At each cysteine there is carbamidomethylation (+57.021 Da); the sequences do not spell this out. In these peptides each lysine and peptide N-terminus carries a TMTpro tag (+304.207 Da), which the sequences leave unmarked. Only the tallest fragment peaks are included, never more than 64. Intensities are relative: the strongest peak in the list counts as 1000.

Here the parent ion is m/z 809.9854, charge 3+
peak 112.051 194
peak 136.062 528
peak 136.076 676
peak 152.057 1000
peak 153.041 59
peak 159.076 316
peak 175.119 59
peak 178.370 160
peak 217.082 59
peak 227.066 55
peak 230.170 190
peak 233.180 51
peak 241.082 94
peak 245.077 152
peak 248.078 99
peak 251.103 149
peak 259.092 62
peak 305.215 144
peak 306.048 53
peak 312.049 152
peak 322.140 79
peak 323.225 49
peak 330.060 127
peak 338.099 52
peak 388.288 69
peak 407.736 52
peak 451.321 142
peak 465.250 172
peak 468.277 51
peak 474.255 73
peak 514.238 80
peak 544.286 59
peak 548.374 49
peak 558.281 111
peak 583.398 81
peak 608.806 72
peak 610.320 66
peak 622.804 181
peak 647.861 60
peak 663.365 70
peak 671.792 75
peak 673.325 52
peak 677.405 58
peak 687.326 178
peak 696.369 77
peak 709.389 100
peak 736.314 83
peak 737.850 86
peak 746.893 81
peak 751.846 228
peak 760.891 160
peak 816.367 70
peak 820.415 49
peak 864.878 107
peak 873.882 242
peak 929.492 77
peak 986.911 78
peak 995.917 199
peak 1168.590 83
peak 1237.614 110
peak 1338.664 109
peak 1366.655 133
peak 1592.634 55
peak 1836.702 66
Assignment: RFS(ph)HDGEEEEEDEDYGT, high, 99%
Modified residues: phosphorylation on S3; Monoisotopic mass: 2426.9348 Da; Precursor mass error: -0.2 ppm; Intensity explained: 36%; Bond coverage: 3 of 16; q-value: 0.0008; Protein match: Zinc finger CCCH domain-containing protein 14 (Zc3h14, Q8BJ05); Residues: 307-323; Protein's organism: Mus musculus; Measured neutral mass: 2426.934 Da; Peptide ends: one end was not made by the enzyme
Matched peaks: 136.076 -> imm. Y, 159.076 -> y2-H2O, 305.215 -> cleaved tag, 322.140 -> y3-H2O, 407.736 -> b4-H3PO4++, 465.250 -> b5-H3PO4++, 514.238 -> b5++, 558.281 -> b7-H3PO4++, 622.804 -> b8-H3PO4++, 671.792 -> b8++, 677.405 -> b3-H3PO4, 687.326 -> b9-H3PO4++, 736.314 -> b9++, 751.846 -> b10-H3PO4++, 816.367 -> b11-H3PO4++, 873.882 -> b12-H3PO4++, 929.492 -> b5-H3PO4, 995.917 -> b14-H3PO4++

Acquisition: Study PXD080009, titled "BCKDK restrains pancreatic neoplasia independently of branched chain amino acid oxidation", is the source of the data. Organism of origin: Mus musculus. Sample details: material: pancreas tissue; extract: phosphopeptide enrichment (Fe-NTA). For digestion, trypsin was used. MS instrument: Orbitrap Fusion Lumos | fragmentation: HCD.